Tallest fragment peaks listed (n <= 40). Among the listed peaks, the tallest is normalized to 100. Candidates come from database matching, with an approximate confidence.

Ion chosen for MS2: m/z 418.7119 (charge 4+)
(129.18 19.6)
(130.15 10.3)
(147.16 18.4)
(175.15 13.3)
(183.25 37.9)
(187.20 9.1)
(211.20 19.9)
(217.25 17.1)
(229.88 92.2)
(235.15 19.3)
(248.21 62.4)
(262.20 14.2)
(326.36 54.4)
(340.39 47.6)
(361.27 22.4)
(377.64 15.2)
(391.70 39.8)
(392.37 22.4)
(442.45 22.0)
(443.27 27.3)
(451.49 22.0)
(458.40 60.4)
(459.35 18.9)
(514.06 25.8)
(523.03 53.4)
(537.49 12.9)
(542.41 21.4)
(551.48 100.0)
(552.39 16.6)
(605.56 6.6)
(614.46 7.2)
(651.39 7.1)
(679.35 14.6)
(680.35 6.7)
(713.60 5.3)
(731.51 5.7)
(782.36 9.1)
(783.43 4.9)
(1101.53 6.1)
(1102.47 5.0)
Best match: AANREHCFDGIPITK
Probability: 99%
PTMs: none | Precursor error: -0.8 ppm | Matched intensity: 63% | From protein: Coronin-2B (Coro2b, Q8BH44) | Observed mass: 1670.818 Da | Order taken from the database: A1-E5, F8-D9
Peak annotations: b10++ 551.48, y4++ 229.88, y2 248.21, y4 458.40, b9++ 523.03, b6++ 340.39, b7++ 391.70, y3 361.27, b5 or b10-H2O++ 542.41, y1-H2O or b3++ 129.18, y4 iso1 459.35, y1 147.16, y10+++ 377.64, b6 679.35, b7 782.36, a6 651.39, b6 iso1 680.35, b10 1101.53, b10 iso1 1102.47, b7 iso1 783.43

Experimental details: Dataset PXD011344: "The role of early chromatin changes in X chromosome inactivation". The sample was obtained from Mus musculus. The sample: strain: TX1072 female embryonic stem cell line or derived clone; material: embryonic stem cell nuclear extract; extract: anti-FLAG immunoprecipitation, on-bead digest. enzyme=trypsin. The mass spectrometer used was Orbitrap Fusion, with HCD as the fragmentation method. Low-resolution MS/MS; allow 0.5 m/z on fragment masses.